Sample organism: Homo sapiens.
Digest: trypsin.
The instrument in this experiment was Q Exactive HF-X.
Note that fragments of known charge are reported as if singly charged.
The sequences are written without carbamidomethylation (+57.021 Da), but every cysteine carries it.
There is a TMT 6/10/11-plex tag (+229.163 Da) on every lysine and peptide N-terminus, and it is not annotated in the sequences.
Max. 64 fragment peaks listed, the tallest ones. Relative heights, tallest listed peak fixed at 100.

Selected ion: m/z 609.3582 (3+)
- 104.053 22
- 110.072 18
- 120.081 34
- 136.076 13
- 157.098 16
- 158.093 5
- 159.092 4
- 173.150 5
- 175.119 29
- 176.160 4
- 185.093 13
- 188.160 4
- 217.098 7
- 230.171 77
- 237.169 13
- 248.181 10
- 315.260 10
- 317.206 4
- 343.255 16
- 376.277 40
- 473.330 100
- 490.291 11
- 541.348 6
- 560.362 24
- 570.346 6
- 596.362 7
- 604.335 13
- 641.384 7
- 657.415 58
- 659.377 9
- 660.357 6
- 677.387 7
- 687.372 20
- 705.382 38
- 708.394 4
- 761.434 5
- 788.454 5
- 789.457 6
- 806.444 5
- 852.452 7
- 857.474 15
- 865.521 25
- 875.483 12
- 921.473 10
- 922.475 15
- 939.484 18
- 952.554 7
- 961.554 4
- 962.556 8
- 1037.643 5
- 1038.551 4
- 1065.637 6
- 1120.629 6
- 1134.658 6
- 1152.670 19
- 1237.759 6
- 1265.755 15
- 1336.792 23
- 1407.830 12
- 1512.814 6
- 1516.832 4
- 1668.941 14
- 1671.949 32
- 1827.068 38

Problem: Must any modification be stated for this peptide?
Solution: No, none.

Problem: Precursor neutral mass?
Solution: The calculation (m/z − 1.00728) × 3 returns 1825.053 Da.

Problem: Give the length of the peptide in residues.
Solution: Residues: 12.

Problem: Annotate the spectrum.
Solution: y1 +R at 175.119 | y7 at 761.434 | y9 +SL at 961.554 | b3 +YKD at 865.521 | b4 +S at 952.554 | b5 +L at 1065.637 | b6 +S at 1152.670 | b7 +L at 1265.755 | b8 +A at 1336.792 | b9 +A at 1407.830 | y1-NH3 at 158.093 | b6-H2O at 1134.658 | a5 at 1037.643 | a7 at 1237.759 | imm M at 104.053 | imm Y at 136.076 | tag ion at 230.171

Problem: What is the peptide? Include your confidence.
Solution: YKDSLSLAAMIR (99%)

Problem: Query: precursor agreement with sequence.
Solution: The calculated m/z is 609.3585, so the error is -0.5 ppm.

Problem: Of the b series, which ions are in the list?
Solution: b3, b4, b5, b6, b7, b8 and b9.